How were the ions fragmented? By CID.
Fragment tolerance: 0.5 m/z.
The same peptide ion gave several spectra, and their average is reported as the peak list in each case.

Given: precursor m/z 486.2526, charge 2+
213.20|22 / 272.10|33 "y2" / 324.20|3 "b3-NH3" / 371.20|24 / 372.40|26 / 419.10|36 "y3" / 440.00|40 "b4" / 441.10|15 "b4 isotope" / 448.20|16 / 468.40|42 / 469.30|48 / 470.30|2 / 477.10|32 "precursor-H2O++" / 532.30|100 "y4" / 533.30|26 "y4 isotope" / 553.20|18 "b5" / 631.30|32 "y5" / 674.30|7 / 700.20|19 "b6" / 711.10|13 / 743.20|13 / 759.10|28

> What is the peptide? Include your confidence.
DPQVIM[+15.9949]PR (confidence 0.99)

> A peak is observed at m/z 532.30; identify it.
For m/z 532.30, the assignment is y4: the last 4 residues (IMPR), charge 1+.